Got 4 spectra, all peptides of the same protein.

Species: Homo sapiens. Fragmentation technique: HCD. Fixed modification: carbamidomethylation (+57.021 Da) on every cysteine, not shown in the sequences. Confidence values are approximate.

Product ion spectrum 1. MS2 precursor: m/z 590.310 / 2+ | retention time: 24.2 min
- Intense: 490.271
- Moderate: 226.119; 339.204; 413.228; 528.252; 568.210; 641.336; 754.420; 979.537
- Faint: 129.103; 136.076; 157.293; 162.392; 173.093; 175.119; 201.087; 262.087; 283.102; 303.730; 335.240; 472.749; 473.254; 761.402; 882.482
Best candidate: AEPQLLDTHR
Match probability: 99%
Close rivals: none found
What each peak is: 173.093 (a2), 175.119 (y1), 201.087 (b2), 226.119 (int PQ), 339.204 (int PQL), 413.228 (y3), 490.271 (y8 2+), 528.252 (y4), 641.336 (y5), 754.420 (y6), 882.482 (y7), 979.537 (y8)

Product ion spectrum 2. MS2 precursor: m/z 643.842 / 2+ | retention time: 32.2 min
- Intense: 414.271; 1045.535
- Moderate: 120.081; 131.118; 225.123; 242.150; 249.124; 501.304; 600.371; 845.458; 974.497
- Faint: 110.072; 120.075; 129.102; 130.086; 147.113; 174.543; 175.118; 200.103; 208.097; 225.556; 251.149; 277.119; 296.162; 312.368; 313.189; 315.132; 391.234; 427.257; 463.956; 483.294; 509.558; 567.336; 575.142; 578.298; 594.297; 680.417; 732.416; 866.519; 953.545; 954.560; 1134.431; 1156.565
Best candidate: IQAENMVSPGLK
Match probability: 99%
Close rivals: none found
What each peak is: 129.102 (y1-H2O), 130.086 (y1-NH3), 147.113 (y1), 200.103 (int QA), 225.123 (b2-NH3), 242.150 (b2), 296.162 (b3-NH3), 313.189 (b3), 315.132 (int AEN), 414.271 (y4), 483.294 (y5-H2O), 501.304 (y5), 578.298 (y11-H2O 2+), 600.371 (y6), 845.458 (y8), 974.497 (y9), 1045.535 (y10), 1156.565 (y11-NH3)

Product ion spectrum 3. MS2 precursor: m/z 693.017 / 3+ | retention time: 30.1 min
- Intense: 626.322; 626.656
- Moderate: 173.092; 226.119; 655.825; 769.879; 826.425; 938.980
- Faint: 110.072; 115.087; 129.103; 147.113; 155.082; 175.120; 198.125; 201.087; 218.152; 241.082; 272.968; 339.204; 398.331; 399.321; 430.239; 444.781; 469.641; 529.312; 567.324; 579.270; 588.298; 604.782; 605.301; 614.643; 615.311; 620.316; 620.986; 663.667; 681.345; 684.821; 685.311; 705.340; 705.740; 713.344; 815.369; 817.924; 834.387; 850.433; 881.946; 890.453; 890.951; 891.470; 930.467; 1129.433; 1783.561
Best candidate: AEPQLLDTHREEEVSPAR
Match probability: 99%
Close rivals: none found
What each peak is: 110.072 (Imm-H), 173.092 (a2), 175.120 (y1), 201.087 (b2), 339.204 (int PQL), 430.239 (y4), 529.312 (y5), 605.301 (y10 2+), 626.322 (y16 3+), 626.656 (y16 3+ isotope), 655.825 (y11 2+), 713.344 (y12 2+), 769.879 (y13 2+), 826.425 (y14 2+), 850.433 (b8-H2O), 881.946 (y15-NH3 2+), 890.453 (y15 2+), 890.951 (y15 2+ isotope), 930.467 (y16-NH3 2+), 938.980 (y16 2+)

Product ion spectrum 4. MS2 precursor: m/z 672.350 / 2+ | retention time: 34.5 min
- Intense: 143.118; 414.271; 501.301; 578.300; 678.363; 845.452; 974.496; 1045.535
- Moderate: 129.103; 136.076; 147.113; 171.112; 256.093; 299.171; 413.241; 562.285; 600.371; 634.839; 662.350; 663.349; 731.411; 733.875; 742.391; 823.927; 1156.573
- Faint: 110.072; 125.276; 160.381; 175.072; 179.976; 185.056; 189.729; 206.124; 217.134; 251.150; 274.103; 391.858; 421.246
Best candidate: GIQAENMVSPGLK
Match probability: 90%
Close rivals: none found
What each peak is: 129.103 (y1-H2O), 143.118 (a2), 147.113 (y1), 171.112 (b2), 299.171 (b3), 414.271 (y4), 501.301 (y5), 578.300 (y11-H2O 2+), 600.371 (y6), 634.839 (y12-H2O 2+), 663.349 (precursor-H2O 2+), 731.411 (y7), 845.452 (y8), 974.496 (y9), 1045.535 (y10), 1156.573 (y11-NH3)

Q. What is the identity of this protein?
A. Zinc finger protein 408 (ZNF408, Q9H9D4).

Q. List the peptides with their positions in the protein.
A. GIQAENMVSPGLK (226-238), IQAENMVSPGLK (227-238), AEPQLLDTHR (654-663), AEPQLLDTHREEEVSPAR (654-671).

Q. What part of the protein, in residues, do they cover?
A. They account for 31 of the protein's 720 residues (4%).